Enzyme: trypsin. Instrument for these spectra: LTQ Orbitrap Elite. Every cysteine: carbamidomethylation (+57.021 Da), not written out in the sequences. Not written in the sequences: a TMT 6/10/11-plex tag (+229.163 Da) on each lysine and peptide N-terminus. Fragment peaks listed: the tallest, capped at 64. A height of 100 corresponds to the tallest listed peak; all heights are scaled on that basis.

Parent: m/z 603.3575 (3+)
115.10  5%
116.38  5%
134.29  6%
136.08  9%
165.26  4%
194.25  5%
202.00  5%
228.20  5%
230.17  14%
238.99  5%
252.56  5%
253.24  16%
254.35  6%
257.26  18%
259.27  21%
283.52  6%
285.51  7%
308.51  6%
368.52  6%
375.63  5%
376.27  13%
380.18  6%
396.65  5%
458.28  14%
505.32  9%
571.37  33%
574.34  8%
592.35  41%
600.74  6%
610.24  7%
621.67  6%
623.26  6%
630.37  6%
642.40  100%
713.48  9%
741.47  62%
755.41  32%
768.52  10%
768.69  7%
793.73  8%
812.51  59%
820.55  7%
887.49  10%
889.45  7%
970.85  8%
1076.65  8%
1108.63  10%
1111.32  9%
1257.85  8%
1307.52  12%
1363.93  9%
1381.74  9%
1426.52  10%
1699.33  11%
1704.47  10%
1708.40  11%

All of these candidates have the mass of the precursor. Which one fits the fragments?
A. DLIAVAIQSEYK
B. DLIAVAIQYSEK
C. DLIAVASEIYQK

Answer B: DLIAVAIQYSEK. Ion types: b and y; matched: 7 for A, 9 for B and 6 for C.

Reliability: almost certain
Annotated peaks:
136.08  Y immonium
230.17  cleaved tag
376.27  y1
458.28  b2
505.32  y2
571.37  b3
574.34  y3-H2O
592.35  y3
642.40  b4
713.48  a5
741.47  b5
755.41  y4
812.51  b6